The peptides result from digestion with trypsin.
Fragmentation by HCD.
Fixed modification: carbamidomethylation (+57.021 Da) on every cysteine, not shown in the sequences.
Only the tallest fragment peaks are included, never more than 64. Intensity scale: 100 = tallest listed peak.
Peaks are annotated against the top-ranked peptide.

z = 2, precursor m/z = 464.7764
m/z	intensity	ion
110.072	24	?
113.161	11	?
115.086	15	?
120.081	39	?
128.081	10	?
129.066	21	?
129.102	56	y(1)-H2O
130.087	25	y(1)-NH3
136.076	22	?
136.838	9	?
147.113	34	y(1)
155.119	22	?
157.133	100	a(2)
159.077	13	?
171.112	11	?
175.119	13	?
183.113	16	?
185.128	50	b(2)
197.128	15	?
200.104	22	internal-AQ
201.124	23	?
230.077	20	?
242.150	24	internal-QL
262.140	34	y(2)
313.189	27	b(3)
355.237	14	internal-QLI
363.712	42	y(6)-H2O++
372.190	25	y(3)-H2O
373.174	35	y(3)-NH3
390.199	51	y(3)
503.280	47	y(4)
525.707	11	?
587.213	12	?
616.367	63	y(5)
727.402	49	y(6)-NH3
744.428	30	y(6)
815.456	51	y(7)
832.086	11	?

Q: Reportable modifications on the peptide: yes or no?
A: Negative.

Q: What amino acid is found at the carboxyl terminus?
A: It is lysine (K).

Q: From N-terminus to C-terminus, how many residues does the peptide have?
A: It has 8 residues.

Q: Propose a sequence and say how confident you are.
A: LAQLIQDK, probability 99%

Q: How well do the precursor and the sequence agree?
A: The error is -0.7 ppm relative to the theoretical m/z of 464.7767.

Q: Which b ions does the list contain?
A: b2 and b3.

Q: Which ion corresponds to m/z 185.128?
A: m/z 185.128 is due to b(2), that is, the first 2 residues (LA), charge 1+.

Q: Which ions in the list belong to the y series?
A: y1, y2, y3, y4, y5, y6 and y7.